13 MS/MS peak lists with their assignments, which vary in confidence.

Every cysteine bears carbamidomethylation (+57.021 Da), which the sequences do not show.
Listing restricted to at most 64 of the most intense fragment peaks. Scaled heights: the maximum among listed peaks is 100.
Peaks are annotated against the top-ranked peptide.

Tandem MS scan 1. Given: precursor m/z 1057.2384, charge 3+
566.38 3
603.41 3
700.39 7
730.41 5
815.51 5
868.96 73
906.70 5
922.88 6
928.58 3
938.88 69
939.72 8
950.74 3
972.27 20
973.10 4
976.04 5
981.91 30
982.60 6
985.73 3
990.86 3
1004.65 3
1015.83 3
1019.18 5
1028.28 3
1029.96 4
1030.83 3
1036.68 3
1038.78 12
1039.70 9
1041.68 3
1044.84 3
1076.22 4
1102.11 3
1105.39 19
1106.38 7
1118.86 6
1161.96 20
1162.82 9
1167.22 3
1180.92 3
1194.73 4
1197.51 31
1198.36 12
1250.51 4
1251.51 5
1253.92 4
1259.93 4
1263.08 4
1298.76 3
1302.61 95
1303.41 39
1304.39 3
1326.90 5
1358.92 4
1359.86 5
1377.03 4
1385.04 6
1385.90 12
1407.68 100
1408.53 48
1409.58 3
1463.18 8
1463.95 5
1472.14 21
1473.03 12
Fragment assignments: 730.41 (y6) | 1326.90 (y11) | 1004.65 (y16(2+)) | 1105.39 (y18(2+)) | 1161.96 (y19(2+)) | 1197.51 (y20(2+)) | 1302.61 (y22(2+)) | 868.96 (y22(3+)) | 1407.68 (y24(2+)) | 938.88 (y24(3+)) | 1472.14 (y25(2+)) | 981.91 (y25(3+)) | 566.38 (b5) | 1463.18 (y25-H2O(2+))
Candidate: ILEPLPIALDSYFQQN(+0.98)ILLEKPQDNTR (toss-up); alternatively ILEPLPIALDSYFQQ(+0.98)NILLEKPQDNTR (long shot); alternatively ILEPLPIALDSYFQ(+0.98)QNILLEKPQDNTR (long shot); alternatively ILEPLPIALDSYFQQNILLEKPQDNTR isolated at M+1 (long shot)
The extra dalton could be deamidation or an isotope peak.
From protein: MI domain-containing protein (CHLRE_17g696250v5, A0A2K3CNL9)
Residues: 954-980

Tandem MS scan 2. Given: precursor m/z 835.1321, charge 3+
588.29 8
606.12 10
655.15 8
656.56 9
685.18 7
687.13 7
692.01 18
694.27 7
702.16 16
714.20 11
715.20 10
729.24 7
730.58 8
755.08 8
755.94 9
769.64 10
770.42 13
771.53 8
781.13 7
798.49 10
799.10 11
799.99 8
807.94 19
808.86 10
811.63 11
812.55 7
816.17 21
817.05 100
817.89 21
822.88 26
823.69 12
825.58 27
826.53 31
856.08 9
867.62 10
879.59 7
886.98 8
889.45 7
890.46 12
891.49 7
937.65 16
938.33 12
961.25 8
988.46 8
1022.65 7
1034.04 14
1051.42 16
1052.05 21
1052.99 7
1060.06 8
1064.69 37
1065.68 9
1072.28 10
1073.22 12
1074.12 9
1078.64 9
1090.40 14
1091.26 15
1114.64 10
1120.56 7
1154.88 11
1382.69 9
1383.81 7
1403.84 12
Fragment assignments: 730.58 (y7) | 1382.69 (y13) | 692.01 (y13(2+)) | 1034.04 (y19(2+)) | 1154.88 (y21(2+)) | 770.42 (y21(3+)) | 694.27 (b6) | 890.46 (b8) | 1120.56 (b10) | 886.98 (b16(2+)) | 1064.69 (b20(2+)) | 1114.64 (b21(2+)) | 891.49 (b8 13C) | 1383.81 (y13 13C)
Candidate: GHKIEQ(+0.98)VPMVPLVLDDAVEGVKK isolated at M+1 (long shot); alternatively GHKIEQVPMVPLVLDDAVEGVKK isolated at M+2 (long shot)
The extra dalton could be deamidation or an isotope peak.

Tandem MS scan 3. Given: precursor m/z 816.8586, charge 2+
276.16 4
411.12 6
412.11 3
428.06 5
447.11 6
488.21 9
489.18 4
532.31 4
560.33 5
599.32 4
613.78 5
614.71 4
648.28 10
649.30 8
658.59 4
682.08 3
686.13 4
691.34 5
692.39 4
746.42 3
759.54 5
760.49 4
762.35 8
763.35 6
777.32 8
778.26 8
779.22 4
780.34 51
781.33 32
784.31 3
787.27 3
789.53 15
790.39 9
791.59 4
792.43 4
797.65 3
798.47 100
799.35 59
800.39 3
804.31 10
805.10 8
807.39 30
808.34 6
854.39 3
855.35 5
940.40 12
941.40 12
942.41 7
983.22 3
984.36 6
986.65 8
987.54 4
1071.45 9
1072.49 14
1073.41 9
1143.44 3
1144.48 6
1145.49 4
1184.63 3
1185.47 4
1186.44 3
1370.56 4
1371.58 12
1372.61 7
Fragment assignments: 276.16 (y2) | 488.21 (y4) | 648.28 (y5) | 777.32 (y6) | 940.40 (y7) | 1071.45 (y8) | 1184.63 (y9) | 1370.56 (y10) | 447.11 (b3) | 560.33 (b4) | 691.34 (b5) | 854.39 (b6) | 1143.44 (b8) | 532.31 (a4) | 489.18 (y4 13C)
Candidate: IM(+15.99)WLMYECPDTR isolated at M+2 (near certain)
Share of listed intensity explained: 14%
Bonds covered: 8 of 11
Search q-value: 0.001

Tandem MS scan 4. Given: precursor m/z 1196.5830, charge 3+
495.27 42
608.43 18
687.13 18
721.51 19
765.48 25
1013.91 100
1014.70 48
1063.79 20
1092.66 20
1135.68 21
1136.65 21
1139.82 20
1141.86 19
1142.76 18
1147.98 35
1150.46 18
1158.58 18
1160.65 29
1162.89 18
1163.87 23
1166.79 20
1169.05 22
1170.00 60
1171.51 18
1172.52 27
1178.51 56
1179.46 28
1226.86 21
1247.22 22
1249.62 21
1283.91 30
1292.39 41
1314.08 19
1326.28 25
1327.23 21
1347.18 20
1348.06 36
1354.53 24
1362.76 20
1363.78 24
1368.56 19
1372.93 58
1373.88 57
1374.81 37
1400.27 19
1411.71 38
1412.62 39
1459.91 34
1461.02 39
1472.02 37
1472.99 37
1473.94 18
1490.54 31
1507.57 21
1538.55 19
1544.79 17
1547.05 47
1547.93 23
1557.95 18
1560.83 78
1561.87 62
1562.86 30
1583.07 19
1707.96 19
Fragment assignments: 495.27 (y4) | 608.43 (y5) | 721.51 (y6) | 1092.66 (y9) | 1163.87 (y10) | 1461.02 (y13) | 1013.91 (y18(2+)) | 1170.00 (y21(2+)) | 1226.86 (y23(2+)) | 1283.91 (y24(2+)) | 1348.06 (y25(2+)) | 1411.71 (y26(2+)) | 765.48 (b6) | 1135.68 (b9) | 1249.62 (b11) | 1560.83 (b14) | 1707.96 (b15) | 1490.54 (b27(2+)) | 1547.05 (b28(2+)) | 1160.65 (y21-H2O(2+)) | 1561.87 (b14 13C)
Candidate: YEPMMIQQNGGPTIFGACMSPLAQ(+0.98)EILIANYK isolated at M+1 (toss-up); alternatively YEPMMIQQNGGPTIFGACMSPLAQEILIANYK isolated at M+2 (long shot)
The extra dalton could be deamidation or an isotope peak.
From protein: Uncharacterized protein (CHLRE_12g554100v5, A0A2K3D5Y3)
Residues: 214-245

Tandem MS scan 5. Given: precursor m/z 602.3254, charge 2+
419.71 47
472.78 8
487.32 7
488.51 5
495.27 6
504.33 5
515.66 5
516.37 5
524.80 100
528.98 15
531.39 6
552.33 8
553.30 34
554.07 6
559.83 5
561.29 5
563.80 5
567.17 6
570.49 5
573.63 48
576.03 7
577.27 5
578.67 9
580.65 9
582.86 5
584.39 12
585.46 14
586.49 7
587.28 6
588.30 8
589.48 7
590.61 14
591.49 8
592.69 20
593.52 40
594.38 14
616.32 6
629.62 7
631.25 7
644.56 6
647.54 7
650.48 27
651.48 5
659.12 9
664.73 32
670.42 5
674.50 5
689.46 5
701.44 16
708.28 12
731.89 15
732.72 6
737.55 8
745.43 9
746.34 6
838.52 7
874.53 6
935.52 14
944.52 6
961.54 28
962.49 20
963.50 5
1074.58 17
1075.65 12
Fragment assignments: 487.32 (y5) | 616.32 (y6) | 745.43 (y7) | 874.53 (y8) | 961.54 (y9) | 1074.58 (y10) | 944.52 (y9-NH3) | 528.98 (y10-H2O(2+)) | 592.69 (precursor-H2O(2+)) | 962.49 (y9 13C) | 1075.65 (y10 13C)
Candidate: KLSEEEAAAVR isolated at M+1 (near certain)
Share of listed intensity explained: 17%
Bonds covered: 6 of 10
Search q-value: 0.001
From protein: ubiquitinyl hydrolase 1 (CHLRE_07g336200v5, A0A2K3DKA3)
Residues: 797-807

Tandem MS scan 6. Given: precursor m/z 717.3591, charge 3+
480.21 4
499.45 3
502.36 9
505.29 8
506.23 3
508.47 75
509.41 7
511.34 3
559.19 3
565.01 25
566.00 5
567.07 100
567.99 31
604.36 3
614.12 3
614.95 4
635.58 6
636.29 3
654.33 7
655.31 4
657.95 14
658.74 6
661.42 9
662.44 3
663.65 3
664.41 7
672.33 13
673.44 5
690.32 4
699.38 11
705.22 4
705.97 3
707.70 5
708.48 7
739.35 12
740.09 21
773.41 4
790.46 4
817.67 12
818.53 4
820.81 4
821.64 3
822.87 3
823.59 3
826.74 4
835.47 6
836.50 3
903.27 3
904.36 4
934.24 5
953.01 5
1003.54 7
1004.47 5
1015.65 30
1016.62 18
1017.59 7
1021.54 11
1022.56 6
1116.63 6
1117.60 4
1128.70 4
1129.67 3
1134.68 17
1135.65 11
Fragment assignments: 505.29 (y4) | 604.36 (y5) | 661.42 (y6) | 790.46 (y7) | 1015.65 (y9) | 508.47 (y9(2+)) | 1128.70 (y10) | 565.01 (y10(2+)) | 657.95 (y12(2+)) | 739.35 (y13(2+)) | 817.67 (y15(2+)) | 672.33 (b7) | 835.47 (b8) | 1021.54 (b10) | 511.34 (b10(2+)) | 1134.68 (b11) | 654.33 (b7-H2O) | 1003.54 (b10-H2O) | 502.36 (b10-H2O(2+)) | 1116.63 (b11-H2O) | 506.23 (y4 13C) | 655.31 (b7-H2O 13C) | 662.44 (y6 13C) | 673.44 (b7 13C) | 836.50 (b8 13C) | 1004.47 (b10-H2O 13C) | 1016.62 (y9 13C) | 1022.56 (b10 13C) | 1117.60 (b11-H2O 13C) | 1129.67 (y10 13C) | 1135.65 (b11 13C)
Candidate: ELDSAGVYSVLPQEGVCVAR isolated at M+1 (near certain)
Share of listed intensity explained: 54%
Bonds covered: 9 of 19
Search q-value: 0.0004
From protein: Uncharacterized protein (CHLRE_17g712300v5, A0A2K3CPR2)
Residues: 491-510

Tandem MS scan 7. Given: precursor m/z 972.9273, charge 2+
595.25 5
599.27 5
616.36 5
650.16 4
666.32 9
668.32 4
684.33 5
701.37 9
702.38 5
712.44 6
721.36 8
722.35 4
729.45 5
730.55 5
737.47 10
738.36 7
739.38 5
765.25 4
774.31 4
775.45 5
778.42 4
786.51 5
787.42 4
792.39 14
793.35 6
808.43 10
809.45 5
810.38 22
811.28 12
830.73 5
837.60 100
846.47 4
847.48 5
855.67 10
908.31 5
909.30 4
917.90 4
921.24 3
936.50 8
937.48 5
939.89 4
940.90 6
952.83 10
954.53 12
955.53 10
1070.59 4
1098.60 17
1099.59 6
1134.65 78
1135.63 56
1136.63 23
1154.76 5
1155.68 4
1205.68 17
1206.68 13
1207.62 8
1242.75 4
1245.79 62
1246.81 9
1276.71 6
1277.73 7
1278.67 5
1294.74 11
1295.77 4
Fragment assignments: 666.32 (y5) | 737.47 (y6) | 808.43 (y7) | 936.50 (y9) | 1134.65 (y11) | 1205.68 (y12) | 1276.71 (y13) | 775.45 (y16(2+)) | 855.67 (y17(2+)) | 668.32 (b6) | 739.38 (b7) | 810.38 (b8) | 1207.62 (b13) | 1278.67 (b14) | 721.36 (b7-H2O) | 792.39 (b8-H2O) | 793.35 (b8-H2O 13C) | 809.45 (y7 13C) | 811.28 (b8 13C) | 937.48 (y9 13C) | 1135.63 (y11 13C) | 1206.68 (y12 13C)
Candidate: SFCTGDAAPTGAAAAM(+15.99)LCR isolated at M+1 (near certain)
Share of listed intensity explained: 43%
Bonds covered: 9 of 18
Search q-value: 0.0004
From protein: Putative copper assimilation accessory protein (CTR3, A8IAT7)
Residues: 176-194

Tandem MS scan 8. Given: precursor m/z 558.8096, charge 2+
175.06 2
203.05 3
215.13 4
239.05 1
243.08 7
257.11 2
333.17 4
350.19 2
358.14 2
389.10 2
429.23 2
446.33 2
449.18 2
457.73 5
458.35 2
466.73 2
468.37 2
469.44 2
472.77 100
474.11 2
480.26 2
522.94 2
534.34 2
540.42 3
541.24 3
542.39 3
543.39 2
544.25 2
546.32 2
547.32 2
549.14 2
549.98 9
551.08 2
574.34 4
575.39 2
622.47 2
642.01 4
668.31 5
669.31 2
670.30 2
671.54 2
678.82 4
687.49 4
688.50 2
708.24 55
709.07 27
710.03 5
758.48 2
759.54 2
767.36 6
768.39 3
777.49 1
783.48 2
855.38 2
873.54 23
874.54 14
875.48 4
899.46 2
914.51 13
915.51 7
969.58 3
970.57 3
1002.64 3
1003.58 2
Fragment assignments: 333.17 (y2) | 446.33 (y3) | 574.34 (y4) | 687.49 (y5) | 758.48 (y6) | 873.54 (y7) | 1002.64 (y8) | 243.08 (b2) | 358.14 (b3) | 542.39 (b5) | 670.30 (b6) | 783.48 (b7) | 969.58 (b8) | 215.13 (a2) | 575.39 (y4 13C) | 688.50 (y5 13C) | 874.54 (y7 13C) | 1003.58 (y8 13C)
Candidate: IEDALQLWK isolated at M+1 (near certain)
Share of listed intensity explained: 22%
Bonds covered: 8 of 8
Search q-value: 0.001
From protein: Splicing factor 3a, subunit 3 (CHLRE_06g297750v5, A0A2K3DQQ7)
Residues: 496-504

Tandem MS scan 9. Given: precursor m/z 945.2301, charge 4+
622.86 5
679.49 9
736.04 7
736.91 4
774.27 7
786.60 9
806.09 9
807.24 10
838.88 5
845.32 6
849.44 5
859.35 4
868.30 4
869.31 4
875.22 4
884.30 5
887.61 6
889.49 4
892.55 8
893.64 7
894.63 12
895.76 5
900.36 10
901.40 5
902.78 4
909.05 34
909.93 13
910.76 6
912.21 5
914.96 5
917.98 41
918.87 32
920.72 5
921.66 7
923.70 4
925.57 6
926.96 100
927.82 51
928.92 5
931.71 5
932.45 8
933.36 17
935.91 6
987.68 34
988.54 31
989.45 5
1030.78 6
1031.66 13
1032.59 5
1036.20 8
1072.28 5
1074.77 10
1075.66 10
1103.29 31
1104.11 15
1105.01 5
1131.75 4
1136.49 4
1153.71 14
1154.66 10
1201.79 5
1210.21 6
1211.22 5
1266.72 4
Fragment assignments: 987.68 (y19(2+)) | 1074.77 (y21(2+)) | 1103.29 (y22(2+)) | 1153.71 (y23(2+)) | 807.24 (y24(3+)) | 786.60 (b14(2+)) | 679.49 (y13(2+) or b12(2+))
Candidate: SALYQTPEQLILITGSSPSTFPSLSLPNCGSSAHSK isolated at M+2 (very likely)
Share of listed intensity explained: 16%
Bonds covered: 5 of 35
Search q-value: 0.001
From protein: SRCR domain-containing protein (CHLRE_02g099350v5, A0A2K3E279)
Residues: 1115-1150

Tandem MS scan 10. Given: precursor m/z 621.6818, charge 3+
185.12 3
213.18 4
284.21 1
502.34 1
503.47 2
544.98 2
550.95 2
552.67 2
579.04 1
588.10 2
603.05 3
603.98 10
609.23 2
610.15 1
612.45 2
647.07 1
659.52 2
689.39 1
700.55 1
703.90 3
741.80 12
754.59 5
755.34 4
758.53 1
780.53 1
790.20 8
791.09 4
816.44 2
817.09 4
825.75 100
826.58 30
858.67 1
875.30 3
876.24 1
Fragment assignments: 703.90 (y12(2+)) | 754.59 (y13(2+)) | 790.20 (y14(2+)) | 825.75 (y15(2+)) | 875.30 (y16(2+)) | 213.18 (b2) | 755.34 (b8) | 816.44 (y15-H2O(2+)) | 185.12 (a2)
Candidate: LVAATDALLHLLEPEEK isolated at M+1 (near certain)
Share of listed intensity explained: 60%
Bonds covered: 6 of 16
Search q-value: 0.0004
From protein: Uncharacterized protein (CHLRE_16g679900v5, A0A2K3CV53)
Residues: 847-863

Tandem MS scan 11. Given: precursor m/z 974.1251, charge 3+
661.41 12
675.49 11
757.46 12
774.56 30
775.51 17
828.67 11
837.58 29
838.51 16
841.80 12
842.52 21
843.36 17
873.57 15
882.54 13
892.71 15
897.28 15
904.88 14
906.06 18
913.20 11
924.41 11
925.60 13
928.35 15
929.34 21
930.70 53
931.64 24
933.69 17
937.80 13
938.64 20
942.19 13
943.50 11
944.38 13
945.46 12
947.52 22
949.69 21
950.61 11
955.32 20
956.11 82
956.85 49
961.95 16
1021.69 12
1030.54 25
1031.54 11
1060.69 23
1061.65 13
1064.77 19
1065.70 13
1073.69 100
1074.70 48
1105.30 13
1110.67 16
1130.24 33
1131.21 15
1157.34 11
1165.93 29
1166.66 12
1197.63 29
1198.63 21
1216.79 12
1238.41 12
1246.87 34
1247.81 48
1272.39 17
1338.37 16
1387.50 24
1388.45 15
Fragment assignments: 1110.67 (y9) | 1197.63 (y10) | 757.46 (y13(2+)) | 837.58 (y14(2+)) | 930.70 (y15(2+)) | 1073.69 (y18(2+)) | 1130.24 (y19(2+)) | 1165.93 (y20(2+)) | 661.41 (b6) | 774.56 (b7) | 1060.69 (b10) | 1246.87 (b11) | 1272.39 (b22(2+)) | 1387.50 (b24(2+)) | 775.51 (b7 13C) | 1061.65 (b10 13C) | 1198.63 (y10 13C)
Candidate: VDVIYALSQAWCTSQSDNDFELMVK isolated at M+1 (likely)

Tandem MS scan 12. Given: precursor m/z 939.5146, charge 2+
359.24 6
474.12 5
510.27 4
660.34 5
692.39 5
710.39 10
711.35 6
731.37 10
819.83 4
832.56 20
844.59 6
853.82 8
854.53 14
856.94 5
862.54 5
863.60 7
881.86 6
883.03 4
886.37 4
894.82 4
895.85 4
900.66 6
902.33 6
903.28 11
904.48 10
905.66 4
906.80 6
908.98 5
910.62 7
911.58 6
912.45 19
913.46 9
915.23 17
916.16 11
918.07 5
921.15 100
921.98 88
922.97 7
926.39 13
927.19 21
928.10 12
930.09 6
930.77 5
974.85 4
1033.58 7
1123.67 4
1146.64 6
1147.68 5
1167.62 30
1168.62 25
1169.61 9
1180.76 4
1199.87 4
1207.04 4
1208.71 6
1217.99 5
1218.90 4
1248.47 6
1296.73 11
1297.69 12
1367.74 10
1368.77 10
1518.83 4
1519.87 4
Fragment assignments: 359.24 (y3) | 474.12 (y4) | 660.34 (y5) | 731.37 (y6) | 844.59 (y7) | 1167.62 (y10) | 1296.73 (y11) | 1367.74 (y12) | 510.27 (b5) | 710.39 (b7) | 1033.58 (b10) | 1146.64 (b11) | 1518.83 (b14) | 692.39 (b7-H2O) | 930.09 (precursor-H2O(2+)) | 711.35 (b7 13C) | 1147.68 (b11 13C) | 1168.62 (y10 13C) | 1368.77 (y12 13C)
Candidate: LGPELAEPLLLAWDPSR isolated at M+1 (near certain)
Share of listed intensity explained: 25%
Bonds covered: 8 of 16
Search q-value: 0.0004
From protein: Uncharacterized protein (CHLRE_12g535350v5, A0A2K3D540)
Residues: 732-748

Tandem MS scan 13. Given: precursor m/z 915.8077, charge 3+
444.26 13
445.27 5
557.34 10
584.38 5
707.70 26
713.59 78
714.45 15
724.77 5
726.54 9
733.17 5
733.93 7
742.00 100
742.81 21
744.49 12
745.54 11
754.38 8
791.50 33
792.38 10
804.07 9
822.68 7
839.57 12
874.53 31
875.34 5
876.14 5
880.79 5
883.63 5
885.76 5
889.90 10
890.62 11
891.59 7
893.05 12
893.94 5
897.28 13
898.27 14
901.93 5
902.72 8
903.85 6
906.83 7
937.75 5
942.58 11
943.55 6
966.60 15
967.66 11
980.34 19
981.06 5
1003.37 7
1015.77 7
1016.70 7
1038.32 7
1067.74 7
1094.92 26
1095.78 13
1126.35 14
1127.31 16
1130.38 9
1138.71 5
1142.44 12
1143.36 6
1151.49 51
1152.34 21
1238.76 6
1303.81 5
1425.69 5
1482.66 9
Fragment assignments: 444.26 (y4) | 557.34 (y5) | 966.60 (y10) | 1067.74 (y11) | 1138.71 (y12) | 901.93 (y20(2+)) | 937.75 (y21(2+)) | 1016.70 (y23(2+)) | 713.59 (b7) | 942.58 (b10) | 584.38 (b13(2+)) | 1238.76 (b14) | 804.07 (b18(2+)) | 839.57 (b19(2+)) | 889.90 (b20(2+)) | 1038.32 (b24(2+)) | 1094.92 (b25(2+)) | 1151.49 (b26(2+)) | 893.05 (y20-H2O(2+)) | 1142.44 (b26-H2O(2+)) | 445.27 (y4 13C) | 714.45 (b7 13C) | 943.55 (b10 13C) | 967.66 (y10 13C)
Candidate: RQAQSAASAAPGAAPAEAATGPAALLPDGR isolated at M+1 (very likely)
Share of listed intensity explained: 40%
Bonds covered: 11 of 29
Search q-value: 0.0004
From protein: HotDog ACOT-type domain-containing protein (CHLRE_01g037350v5, A0A2K3E750)
Residues: 131-160

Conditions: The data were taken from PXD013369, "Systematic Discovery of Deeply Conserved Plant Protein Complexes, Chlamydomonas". Sample origin: Chlamydomonas reinhardtii. Cleaved with trypsin. Expect fragment mass errors of up to 0.5 m/z.